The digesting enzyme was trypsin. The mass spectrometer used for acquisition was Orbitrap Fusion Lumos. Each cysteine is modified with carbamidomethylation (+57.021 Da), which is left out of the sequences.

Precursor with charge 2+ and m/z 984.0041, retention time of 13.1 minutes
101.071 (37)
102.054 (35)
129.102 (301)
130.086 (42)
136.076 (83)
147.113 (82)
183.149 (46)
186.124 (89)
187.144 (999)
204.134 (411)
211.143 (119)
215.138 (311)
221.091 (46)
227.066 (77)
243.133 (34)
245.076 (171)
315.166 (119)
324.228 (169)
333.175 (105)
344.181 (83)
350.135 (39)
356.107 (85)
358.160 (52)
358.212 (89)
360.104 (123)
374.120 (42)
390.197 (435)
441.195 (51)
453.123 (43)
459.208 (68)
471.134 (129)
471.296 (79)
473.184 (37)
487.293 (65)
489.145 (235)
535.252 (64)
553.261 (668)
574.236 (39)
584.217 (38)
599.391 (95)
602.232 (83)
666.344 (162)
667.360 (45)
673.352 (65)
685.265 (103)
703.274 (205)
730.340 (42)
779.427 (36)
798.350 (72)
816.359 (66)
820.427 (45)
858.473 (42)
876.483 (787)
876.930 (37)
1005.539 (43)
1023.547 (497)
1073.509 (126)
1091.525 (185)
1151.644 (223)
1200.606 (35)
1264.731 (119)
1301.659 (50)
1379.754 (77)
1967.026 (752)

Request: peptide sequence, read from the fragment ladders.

The 2+ precursor at m/z 984.0041 corresponds to a neutral mass of 1965.994 Da.

Start at 19.018 (water plus a proton) and follow the y series from the C-terminus:
y1 147.113: +128.095 = K
y2 204.134: +57.021 = G
y3 333.175: +129.041 = E
y4 390.197: +57.022 = G
y5 553.261: +163.064 = Y
y6 666.344: +113.083 = L/I
y7 779.427: +113.083 = L/I
y8 876.483: +97.056 = P
y9 1023.547: +147.064 = F
y10 1151.644: +128.097 = K
y11 1264.731: +113.087 = L/I
y12 1379.754: +115.023 = D
Delta mass, final y ion to intact peptide (MH+): 587.25 = an unread stretch

b-ion ladder, read starting at the N-terminus, from a single proton (1.007):
b2 215.138: +214.131 = a gap that fits L/I + T (order open)
b3 344.181: +129.043 = E
b4 459.208: +115.027 = D
b6 703.274: +244.066 = a gap that fits D + E (order open)
b7 816.359: +113.085 = L/I
b9 1091.525: +275.166 = a gap that fits F + K (order open)
b11 1301.659: +210.134 = a gap that fits L/I + P (order open)

From b 459.208, y 1379.754 and the neutral mass: 129.05 = E

Putting the steps together: {214.131}EDEDLKFPLLYGEGK. This is not a full sequence. L stands for leucine or isoleucine, which have the same mass.

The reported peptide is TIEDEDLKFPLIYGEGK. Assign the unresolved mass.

TI accounts for the 214.131 gap (calc. 214.132).
Calculated mass 1965.994 Da; observed 1965.994 Da.

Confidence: very high
Assigned peaks:
147.113 y1+
204.134 y2+
333.175 y3+
390.197 y4+
553.261 y5+
666.344 y6+
779.427 y7+
876.483 y8+
1023.547 y9+
1151.644 y10+
1264.731 y11+
1379.754 y12+
876.930 y15++
215.138 b2+
344.181 b3+
459.208 b4+
703.274 b6+
816.359 b7+
1091.525 b9+
1301.659 b11+
129.102 y1-H2O+
130.086 y1-NH3+
186.124 y2-H2O+
315.166 y3-H2O+
535.252 y5-H2O+
858.473 y8-H2O+
1005.539 y9-H2O+
441.195 b4-H2O+
685.265 b6-H2O+
798.350 b7-H2O+
1073.509 b9-H2O+
187.144 a2+
183.149 int PL-CO
211.143 int PL
221.091 int YG
227.066 int ED-H2O
243.133 int IE
245.076 int ED
324.228 int PLI
350.135 int YGE
356.107 int EDE-H2O
358.160 int IED
358.212 int FPL
360.104 int DED
374.120 int EDE
471.296 int FPLI
473.184 int DEDL
487.293 int PLIY
489.145 int EDED
673.352 int PLIYGE
102.054 imm(E)
136.076 imm(Y)